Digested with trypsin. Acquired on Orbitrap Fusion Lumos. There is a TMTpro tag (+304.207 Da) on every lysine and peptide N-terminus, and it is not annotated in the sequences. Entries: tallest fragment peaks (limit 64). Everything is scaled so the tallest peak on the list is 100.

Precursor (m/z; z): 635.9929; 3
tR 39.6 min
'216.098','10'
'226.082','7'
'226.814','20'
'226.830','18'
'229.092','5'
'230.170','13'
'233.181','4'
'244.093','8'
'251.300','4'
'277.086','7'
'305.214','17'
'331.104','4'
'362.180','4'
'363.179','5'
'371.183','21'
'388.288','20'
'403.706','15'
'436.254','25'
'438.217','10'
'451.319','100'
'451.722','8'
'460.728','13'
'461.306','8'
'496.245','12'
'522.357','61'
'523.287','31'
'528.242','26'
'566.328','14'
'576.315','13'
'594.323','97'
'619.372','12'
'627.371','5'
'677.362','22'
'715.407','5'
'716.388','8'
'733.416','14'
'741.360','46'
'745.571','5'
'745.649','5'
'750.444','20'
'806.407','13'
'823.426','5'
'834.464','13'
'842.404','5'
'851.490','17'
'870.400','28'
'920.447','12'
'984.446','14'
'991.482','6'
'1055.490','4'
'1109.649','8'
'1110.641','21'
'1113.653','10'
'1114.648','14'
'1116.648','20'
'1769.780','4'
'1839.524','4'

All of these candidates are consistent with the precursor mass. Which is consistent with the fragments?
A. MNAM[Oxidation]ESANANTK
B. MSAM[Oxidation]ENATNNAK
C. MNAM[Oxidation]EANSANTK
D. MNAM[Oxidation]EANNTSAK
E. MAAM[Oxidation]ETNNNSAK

Best fit: B
How many b and y ions match? 5 for A, 11 for B, 2 for C, 3 for D and 3 for E.

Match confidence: high
Annotated peaks: 216.098 TN internal | 226.082 EN-H2O internal | 229.092 NN internal | 244.093 EN internal | 277.086 M[Oxidation]E internal | 305.214 whole tag | 436.254 b1 | 451.319 y1 | 522.357 y2 | 523.287 b2 | 566.328 a3 | 576.315 b3-H2O | 594.323 b3 | 619.372 y3-NH3 | 677.362 b4-CH4SO | 733.416 y4-NH3 | 741.360 b4 | 750.444 y4 | 806.407 b5-CH4SO | 834.464 y5-NH3 | 842.404 a5 | 851.490 y5 | 870.400 b5 | 920.447 b6-CH4SO | 984.446 b6 | 991.482 b7-CH4SO | 1055.490 b7